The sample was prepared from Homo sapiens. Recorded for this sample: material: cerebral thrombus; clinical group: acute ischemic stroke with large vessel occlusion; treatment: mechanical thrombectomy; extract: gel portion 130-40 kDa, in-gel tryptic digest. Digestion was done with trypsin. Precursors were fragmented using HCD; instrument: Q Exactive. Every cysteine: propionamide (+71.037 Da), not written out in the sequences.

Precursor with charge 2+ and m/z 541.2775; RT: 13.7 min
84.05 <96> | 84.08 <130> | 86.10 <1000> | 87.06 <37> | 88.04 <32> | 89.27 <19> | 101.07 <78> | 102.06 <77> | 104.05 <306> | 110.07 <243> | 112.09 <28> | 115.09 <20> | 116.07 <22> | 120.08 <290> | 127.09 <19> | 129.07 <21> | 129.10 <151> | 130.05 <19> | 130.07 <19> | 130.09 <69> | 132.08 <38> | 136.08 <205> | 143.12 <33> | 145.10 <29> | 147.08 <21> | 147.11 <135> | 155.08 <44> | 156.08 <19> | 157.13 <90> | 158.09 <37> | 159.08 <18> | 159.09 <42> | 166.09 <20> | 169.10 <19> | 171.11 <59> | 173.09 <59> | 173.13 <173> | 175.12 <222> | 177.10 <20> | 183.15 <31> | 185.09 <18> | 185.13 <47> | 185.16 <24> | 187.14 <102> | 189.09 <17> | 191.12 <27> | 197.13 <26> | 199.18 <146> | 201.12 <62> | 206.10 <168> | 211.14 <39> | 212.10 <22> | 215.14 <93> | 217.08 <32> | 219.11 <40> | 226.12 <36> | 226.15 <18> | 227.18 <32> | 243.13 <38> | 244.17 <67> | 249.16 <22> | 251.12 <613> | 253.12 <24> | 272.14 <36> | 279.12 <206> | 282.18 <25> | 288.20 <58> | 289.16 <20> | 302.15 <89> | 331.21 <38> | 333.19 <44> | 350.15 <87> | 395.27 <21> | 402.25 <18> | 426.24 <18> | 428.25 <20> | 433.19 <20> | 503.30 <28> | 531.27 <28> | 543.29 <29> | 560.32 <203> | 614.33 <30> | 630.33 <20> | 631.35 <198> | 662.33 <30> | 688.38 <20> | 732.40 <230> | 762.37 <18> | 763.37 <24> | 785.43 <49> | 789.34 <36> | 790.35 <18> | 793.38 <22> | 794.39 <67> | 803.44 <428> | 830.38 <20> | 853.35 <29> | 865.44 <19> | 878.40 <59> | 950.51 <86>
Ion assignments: 175.12 [y1 +R], 289.16 [y2 +N], 402.25 [y3 +L], 560.32 [y5 +GT], 631.35 [y6 +A], 732.40 [y7 +T], 803.44 [y8 +A], 950.51 [y9 +F], 279.12 [b2 +MF], 350.15 [b3 +A], 158.09 [y1-NH3], 272.14 [y2-NH3], 543.29 [y5-NH3], 614.33 [y6-NH3], 785.43 [y8-H2O], 433.19 [b4-H2O], 251.12 [a2], 101.07 [int. AG-CO], 129.07 [int. AG], 145.10 [int. AT-CO], 155.08 [int. AT-H2O], 159.08 [int. GT], 173.09 [int. AT], 187.14 [int. TL-CO], 191.12 [int. FA-CO], 197.13 [int. TL-H2O], 215.14 [int. TL], 219.11 [int. FA], 86.10 [immonium L/I], 87.06 [immonium N], 104.05 [immonium M], 112.09 [immonium R-NH3], 120.08 [immonium F]
Best hit: MFATAGTLNR
Match confidence: confident
Modifications: none
Elemental formula: C46H76N14O14S
Monoisotopic mass: 1080.5386 Da
Share of listed intensity explained: 58%
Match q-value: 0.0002
Organism: Homo sapiens